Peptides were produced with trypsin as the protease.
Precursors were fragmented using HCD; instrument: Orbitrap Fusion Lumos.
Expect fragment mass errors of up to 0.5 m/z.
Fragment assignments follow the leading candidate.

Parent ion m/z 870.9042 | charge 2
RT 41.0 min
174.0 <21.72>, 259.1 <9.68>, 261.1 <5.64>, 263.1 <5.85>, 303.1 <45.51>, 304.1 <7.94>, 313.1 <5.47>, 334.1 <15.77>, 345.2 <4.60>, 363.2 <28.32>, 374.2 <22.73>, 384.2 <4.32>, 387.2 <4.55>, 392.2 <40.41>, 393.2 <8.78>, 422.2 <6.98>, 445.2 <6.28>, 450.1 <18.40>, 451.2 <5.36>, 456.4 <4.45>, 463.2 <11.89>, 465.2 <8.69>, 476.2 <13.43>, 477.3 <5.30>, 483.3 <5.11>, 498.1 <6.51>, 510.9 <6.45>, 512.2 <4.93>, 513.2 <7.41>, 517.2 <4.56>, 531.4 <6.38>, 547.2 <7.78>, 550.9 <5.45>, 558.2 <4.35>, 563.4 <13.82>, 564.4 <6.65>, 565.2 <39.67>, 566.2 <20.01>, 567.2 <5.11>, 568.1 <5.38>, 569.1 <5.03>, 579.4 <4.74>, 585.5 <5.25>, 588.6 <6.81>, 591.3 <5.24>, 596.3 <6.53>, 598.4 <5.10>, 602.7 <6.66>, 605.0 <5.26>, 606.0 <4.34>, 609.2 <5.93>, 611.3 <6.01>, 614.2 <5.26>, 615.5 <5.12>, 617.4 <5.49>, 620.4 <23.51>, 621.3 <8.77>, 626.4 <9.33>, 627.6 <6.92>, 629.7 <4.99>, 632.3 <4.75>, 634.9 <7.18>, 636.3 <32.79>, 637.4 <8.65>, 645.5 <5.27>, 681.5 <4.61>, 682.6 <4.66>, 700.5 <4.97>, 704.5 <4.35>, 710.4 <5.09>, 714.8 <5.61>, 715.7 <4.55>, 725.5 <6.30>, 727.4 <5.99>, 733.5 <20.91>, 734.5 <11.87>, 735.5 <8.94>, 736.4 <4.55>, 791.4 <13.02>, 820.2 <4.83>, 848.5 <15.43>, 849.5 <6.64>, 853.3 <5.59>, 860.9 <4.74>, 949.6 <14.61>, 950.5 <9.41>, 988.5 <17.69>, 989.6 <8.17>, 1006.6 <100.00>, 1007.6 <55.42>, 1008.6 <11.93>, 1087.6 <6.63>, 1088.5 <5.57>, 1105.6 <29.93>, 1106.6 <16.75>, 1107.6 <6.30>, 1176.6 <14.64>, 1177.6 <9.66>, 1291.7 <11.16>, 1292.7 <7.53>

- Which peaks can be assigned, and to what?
  174.0: b1
259.1: y2-NH3
303.1: b2
345.2: y3-H2O
363.2: y3
422.2: a3
450.1: b3
451.2: b3 M+1
476.2: y4
477.3: y4 M+1
547.2: b4-H2O
563.4: y5
564.4: y5 M+1
565.2: b4
566.2: b4 M+1
620.4: y6
621.3: y6 M+1
636.3: b5
637.4: b5 M+1
733.5: y7
734.5: y7 M+1
848.5: y8
849.5: y8 M+1
949.6: y9
950.5: y9 M+1
988.5: y10-H2O
989.6: y10-H2O M+1
1006.6: y10
1007.6: y10 M+1
1087.6: y11-H2O
1105.6: y11
1106.6: y11 M+1
1176.6: y12
1177.6: y12 M+1
1291.7: y13
1292.7: y13 M+1

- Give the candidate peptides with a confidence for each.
  #1 [Acetyl]-MEFDAVGTDLGSISEK [99%]

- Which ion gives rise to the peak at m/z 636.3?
  mz=636.3; ion=b5; description=the first 5 residues (MEFDA), charge 1+

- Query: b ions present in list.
  b1, b2, b3, b4 and b5.